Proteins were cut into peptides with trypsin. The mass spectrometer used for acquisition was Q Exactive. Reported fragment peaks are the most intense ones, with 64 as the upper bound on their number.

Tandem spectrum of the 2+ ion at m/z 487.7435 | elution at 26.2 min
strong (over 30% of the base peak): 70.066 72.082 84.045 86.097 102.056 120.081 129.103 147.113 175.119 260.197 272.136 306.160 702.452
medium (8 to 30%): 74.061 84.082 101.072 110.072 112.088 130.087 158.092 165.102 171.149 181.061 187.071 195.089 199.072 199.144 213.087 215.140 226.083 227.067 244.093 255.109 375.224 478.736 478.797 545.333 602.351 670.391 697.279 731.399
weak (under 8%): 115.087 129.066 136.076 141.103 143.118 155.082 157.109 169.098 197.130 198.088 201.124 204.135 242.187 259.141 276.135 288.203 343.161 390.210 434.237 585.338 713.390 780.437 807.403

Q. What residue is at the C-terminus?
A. Lysine [K].

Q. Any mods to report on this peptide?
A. Nope.

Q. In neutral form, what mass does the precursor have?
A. Neutral mass: 973.472 Da; formula: (m/z − 1.00728) × 2.

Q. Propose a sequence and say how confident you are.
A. QDEGGIDLK
Assignment confidence: 99%

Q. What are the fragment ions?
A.
- 84.045: imm(E-H2O)
- 84.082: imm(K-NH3)
- 86.097: imm(L/I)
- 101.072: a1
- 102.056: imm(E)
- 129.103: y1-H2O
- 130.087: y1-NH3
- 147.113: y1
- 226.083: b2-H2O
- 227.067: b2-NH3
- 242.187: y2-H2O
- 244.093: b2
- 260.197: y2
- 343.161: GGID internal
- 375.224: y3
- 478.736: parent-H2O^2+
- 545.333: y5
- 602.351: y6
- 697.279: b7-H2O
- 713.390: y7-H2O
- 731.399: y7

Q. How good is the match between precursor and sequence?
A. Calculated m/z 487.7431 implies an error of +0.8 ppm.